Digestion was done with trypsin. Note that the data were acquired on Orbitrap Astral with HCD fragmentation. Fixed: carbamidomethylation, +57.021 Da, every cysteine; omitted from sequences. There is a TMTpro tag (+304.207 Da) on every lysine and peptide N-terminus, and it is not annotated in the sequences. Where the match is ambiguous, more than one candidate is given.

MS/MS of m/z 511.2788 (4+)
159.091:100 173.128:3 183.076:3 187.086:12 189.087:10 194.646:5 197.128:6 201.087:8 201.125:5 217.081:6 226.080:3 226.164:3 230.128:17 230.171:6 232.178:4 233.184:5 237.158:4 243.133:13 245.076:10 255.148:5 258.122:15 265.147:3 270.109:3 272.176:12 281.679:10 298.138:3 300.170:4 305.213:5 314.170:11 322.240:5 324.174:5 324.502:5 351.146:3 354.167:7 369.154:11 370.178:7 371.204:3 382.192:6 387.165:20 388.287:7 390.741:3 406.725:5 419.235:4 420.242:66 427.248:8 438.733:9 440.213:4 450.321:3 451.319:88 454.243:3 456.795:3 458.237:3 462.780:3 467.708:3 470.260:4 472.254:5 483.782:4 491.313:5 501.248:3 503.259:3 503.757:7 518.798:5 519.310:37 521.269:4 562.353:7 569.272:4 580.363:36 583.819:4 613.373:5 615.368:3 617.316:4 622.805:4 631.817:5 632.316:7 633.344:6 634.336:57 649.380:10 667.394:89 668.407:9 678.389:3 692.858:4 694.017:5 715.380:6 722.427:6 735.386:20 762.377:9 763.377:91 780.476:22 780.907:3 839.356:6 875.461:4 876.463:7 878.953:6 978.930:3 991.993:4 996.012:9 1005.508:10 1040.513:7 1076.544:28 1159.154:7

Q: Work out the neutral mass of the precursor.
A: Multiplying (m/z − 1.00728) by 4 gives a neutral mass of 2041.086 Da.

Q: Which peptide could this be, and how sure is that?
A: DVDEIEAWISEK
Match confidence: 0.99

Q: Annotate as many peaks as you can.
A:
159.091,imm W
173.128,internal-IS-CO
183.076,internal-EA-H2O
189.087,internal-SE-CO
201.087,internal-EA
201.125,internal-IS
217.081,internal-SE
226.164,y1²⁺
230.128,internal-AW-CO
243.133,internal-EI
245.076,internal-DE
258.122,internal-AW
272.176,internal-WI-CO
281.679,y2-H2O²⁺
300.170,internal-WI
305.213,intact tag
314.170,internal-IEA
369.154,internal-EAW-H2O
371.204,internal-AWI
387.165,internal-EAW
390.741,y4²⁺
420.242,b1
451.319,y1
458.237,internal-AWIS
483.782,y5²⁺
491.313,a2
519.310,b2
562.353,y2-H2O
580.363,y2
583.819,y7²⁺
634.336,b3
649.380,y3-H2O
667.394,y3
735.386,a4
763.377,b4
780.476,y4
876.463,b5
1005.508,b6
1076.544,b7

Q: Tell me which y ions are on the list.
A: y1, y2, y3, y4, y5 and y7.

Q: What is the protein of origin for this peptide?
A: Spectrin alpha chain, non-erythrocytic 1 (SPTAN1, Q13813), residues 1559 to 1570.